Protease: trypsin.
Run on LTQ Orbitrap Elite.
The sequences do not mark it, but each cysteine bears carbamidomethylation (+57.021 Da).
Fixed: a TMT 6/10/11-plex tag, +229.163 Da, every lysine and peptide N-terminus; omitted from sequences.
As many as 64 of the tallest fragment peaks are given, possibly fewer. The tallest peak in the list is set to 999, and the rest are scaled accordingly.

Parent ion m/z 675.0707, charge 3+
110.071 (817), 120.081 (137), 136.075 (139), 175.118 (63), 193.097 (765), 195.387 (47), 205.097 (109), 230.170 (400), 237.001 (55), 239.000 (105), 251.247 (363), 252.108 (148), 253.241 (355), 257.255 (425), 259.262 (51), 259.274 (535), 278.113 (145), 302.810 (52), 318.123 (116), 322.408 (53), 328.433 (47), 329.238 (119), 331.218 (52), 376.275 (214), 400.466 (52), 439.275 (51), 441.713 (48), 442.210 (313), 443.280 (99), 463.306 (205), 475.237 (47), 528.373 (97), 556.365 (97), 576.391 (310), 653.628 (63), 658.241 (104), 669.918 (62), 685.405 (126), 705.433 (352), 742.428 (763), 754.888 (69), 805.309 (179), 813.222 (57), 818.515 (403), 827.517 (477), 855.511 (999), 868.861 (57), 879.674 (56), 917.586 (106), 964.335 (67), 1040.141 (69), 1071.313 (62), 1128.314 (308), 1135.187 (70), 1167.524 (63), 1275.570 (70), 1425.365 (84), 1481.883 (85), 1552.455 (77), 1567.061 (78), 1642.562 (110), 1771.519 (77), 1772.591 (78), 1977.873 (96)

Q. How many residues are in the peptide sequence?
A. 14 residues.

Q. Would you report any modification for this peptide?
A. No, none.

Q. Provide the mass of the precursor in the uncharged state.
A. The expression (m/z − 1.00728) × 3 evaluates to 2022.190 Da.

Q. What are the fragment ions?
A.
mz,ion
376.275,y1+
463.306,y2+
576.391,y3+
705.433,y4+
818.515,y5+
917.586,y6+
329.238,b1+
443.280,b2+
556.365,b3+
685.405,b4+
742.428,b5+
855.511,b6+
528.373,a3+
827.517,a6+
110.071,imm H
230.170,intact tag

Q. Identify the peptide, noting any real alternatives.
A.
* VNIEGLHNVLELSK, 99%